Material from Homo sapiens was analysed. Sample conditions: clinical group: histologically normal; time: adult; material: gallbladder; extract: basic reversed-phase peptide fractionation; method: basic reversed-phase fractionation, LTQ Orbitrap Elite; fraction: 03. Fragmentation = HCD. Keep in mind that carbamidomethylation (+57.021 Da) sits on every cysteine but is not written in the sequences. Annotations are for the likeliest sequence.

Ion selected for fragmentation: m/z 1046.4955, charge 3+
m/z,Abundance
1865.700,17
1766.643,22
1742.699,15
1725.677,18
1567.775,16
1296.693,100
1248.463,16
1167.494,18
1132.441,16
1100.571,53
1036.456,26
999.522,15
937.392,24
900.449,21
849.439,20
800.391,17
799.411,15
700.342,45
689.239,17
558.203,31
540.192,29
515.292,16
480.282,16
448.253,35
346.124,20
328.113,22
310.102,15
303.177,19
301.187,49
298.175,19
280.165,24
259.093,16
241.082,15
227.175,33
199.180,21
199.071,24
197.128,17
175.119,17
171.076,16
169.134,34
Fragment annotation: y(12) at 1296.69; y(10) at 1100.57; y(3) at 301.19; y(6) at 700.34; y(4) at 448.25; internal VP-CO at 169.13; b(5)-H2O at 558.20; b(2)-H2O at 199.07; internal PVT-H2O at 280.17; b(3)-H2O at 328.11; y(8) at 900.45; b(3) at 346.12; internal PVT at 298.18; b(16)-NH3 at 1725.68; b(6)-H2O at 689.24; internal VP at 197.13; internal EE at 259.09; b(16) at 1742.70; internal EE-H2O at 241.08; y(7) at 799.41; y(9) at 999.52
Leading candidate: ESEETMVLEAHDAQGDVPVTVTVHDFPGK
Confidence: probable
Mods: none | Chemical formula: C135H209N35O49S | Share of listed intensity explained: 62% | Bond coverage: 10 of 28 | Source protein: Complement C3 (C3, P01024) | Protein positions: 37-65 | Organism: Homo sapiens | Neutral mass: 3136.465 Da | Order taken from the database: E1-E3, E4-D16, P18-V19, H24-D25, P27-K29